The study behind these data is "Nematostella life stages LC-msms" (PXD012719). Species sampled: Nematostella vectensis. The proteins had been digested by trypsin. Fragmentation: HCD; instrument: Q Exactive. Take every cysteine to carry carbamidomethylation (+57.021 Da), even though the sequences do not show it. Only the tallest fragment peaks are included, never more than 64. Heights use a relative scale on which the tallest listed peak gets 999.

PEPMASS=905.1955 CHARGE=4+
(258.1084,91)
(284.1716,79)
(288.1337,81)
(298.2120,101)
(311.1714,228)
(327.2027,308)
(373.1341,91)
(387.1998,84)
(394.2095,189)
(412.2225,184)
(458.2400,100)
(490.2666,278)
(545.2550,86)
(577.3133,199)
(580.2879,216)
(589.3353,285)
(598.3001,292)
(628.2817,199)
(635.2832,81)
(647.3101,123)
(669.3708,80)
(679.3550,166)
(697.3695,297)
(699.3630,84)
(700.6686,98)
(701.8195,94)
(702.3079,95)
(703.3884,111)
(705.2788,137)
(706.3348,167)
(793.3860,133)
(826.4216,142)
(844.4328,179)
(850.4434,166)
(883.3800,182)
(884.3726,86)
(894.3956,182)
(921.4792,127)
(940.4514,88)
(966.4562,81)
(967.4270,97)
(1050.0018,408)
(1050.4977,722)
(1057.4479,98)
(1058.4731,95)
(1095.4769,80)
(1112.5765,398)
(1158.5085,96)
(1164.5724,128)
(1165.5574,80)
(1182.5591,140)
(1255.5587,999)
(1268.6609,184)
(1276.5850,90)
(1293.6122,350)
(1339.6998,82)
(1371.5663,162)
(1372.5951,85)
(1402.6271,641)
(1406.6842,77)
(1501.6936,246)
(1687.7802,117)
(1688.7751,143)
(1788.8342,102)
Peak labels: 284.1716 y2+ +HK; 706.3348 y5+ +MQY; 894.3956 y7+ +GM; 1057.4479 y8+ +Y; 1158.5085 y9+ +T; 1255.5587 y10+ +P; 628.2817 y10++; 1402.6271 y11+ +F; 701.8195 y11++; 1501.6936 y12+ +V; 1687.7802 y13+ +W; 1788.8342 y14+ +T; 1050.0018 y18++; 327.2027 b3+ +VVQ; 490.2666 b4+ +Y; 589.3353 b5+ +V; 850.4434 b7+ +NF; 921.4792 b8+ +A; 1164.5724 b10+ +DQ; 1293.6122 b11+ +E; 1406.6842 b12+ +L; 1276.5850 b11-NH3+; 258.1084 internal-QE; 288.1337 internal-TW; 311.1714 internal-PAAA; 373.1341 internal-DQE; 387.1998 internal-TWV; 412.2225 internal-PAAAT; 458.2400 internal-ATWV; 598.3001 internal-PAAATW; 1050.4977 y18++ M+1; 1688.7751 y13+ M+1
Proposed sequence: VVQYVNFADQELLPAAATWVFPTYGMMQYHK
Conf.: confident
Molecular formula: C170H245N39O45S2
Matched intensity: 62%
Bond coverage: 19 of 30
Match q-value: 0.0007
Observed mass: 3616.753 Da
Order taken from the database: V1-Q3, N6-F7, D9-Q10, P14-A17, G25-M26, M27-Y29, H30-K31